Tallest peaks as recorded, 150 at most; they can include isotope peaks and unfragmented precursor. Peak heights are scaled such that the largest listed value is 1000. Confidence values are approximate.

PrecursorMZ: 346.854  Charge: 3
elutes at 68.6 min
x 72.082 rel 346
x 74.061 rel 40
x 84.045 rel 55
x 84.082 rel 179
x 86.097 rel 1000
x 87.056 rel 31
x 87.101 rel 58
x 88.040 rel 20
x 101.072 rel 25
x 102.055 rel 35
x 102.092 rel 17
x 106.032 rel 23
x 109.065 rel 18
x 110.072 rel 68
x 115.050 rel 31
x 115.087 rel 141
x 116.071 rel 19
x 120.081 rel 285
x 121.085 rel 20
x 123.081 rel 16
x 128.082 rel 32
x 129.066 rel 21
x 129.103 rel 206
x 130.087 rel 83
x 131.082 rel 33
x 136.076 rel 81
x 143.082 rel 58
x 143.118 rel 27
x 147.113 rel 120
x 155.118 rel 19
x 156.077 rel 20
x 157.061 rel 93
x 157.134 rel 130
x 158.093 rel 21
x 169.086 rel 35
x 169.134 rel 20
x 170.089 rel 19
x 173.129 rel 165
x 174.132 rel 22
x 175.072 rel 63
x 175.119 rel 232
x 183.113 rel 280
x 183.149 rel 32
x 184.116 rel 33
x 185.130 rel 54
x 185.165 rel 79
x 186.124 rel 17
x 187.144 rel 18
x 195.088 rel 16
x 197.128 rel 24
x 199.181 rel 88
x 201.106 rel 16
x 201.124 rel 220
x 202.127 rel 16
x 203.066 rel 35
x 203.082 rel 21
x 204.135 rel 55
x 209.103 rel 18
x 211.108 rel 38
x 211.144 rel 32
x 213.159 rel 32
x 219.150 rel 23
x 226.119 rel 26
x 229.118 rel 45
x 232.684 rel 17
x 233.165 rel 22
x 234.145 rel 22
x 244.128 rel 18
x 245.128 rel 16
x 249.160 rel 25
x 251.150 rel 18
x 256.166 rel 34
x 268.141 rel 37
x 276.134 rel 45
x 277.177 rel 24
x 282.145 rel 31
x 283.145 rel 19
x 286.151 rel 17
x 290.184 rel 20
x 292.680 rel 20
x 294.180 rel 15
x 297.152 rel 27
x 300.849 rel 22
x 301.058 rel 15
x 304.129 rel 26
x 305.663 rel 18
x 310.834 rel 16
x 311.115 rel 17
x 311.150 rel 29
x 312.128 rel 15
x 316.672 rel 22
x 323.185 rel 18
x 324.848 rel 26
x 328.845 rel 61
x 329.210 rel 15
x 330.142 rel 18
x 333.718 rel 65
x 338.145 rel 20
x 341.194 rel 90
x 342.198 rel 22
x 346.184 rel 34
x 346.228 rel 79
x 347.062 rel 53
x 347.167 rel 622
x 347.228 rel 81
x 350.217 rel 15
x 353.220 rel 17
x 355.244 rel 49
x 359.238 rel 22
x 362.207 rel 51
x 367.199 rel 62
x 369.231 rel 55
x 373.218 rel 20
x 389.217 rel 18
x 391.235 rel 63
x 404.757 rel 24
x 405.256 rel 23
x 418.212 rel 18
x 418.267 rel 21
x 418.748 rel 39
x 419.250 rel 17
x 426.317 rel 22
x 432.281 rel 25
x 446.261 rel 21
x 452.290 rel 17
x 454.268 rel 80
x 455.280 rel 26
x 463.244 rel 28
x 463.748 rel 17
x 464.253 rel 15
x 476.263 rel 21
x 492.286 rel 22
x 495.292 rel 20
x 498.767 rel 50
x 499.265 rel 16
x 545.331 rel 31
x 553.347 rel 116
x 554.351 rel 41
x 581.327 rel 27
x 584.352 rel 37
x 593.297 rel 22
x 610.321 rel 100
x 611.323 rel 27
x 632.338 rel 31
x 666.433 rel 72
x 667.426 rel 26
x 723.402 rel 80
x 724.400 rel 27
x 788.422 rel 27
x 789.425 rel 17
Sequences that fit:
1. SDLLDKYGK | near certain, 99%
Modifications: none
Molecular formula: C46H75N11O16
Monoisotopic mass: 1037.5393 Da
Backbone bonds with an ion: 8 of 8
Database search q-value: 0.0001
From protein: Nucleoporin NUP188 (NUP188, P52593)
Position in protein: 679-687
Order taken from the database: none
Peak identities: 147.113 (y1), 74.061 (y1^2), 204.135 (y2), 367.199 (y3), 495.292 (y4), 610.321 (y5), 305.663 (y5^2), 723.402 (y6), 362.207 (y6^2), 418.748 (y7^2), 476.263 (y8^2), 203.066 (b2), 418.212 (b7^2), 129.103 (y1-H2O), 130.087 (y1-NH3), 186.124 (y2-H2O), 593.297 (y5-NH3), 297.152 (y5-NH3^2), 175.072 (a2), 84.082 (immonium K-NH3), 86.097 (immonium L/I), 88.040 (immonium D), 136.076 (immonium Y), 87.101 (immonium L/I 13C), 419.250 (y7^2 13C), 611.323 (y5 13C), 724.400 (y6 13C)

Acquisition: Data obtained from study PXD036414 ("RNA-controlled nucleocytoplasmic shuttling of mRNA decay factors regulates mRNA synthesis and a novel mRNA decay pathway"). Taxon: Saccharomyces cerevisiae. Recorded for this sample: treatment: anti-FLAG pull-down (bait Xrn1-FLAG); extract: SDS-PAGE in-gel tryptic digest. Protease used: trypsin. The fragmentation method was HCD, and the measurements were made on Q Exactive.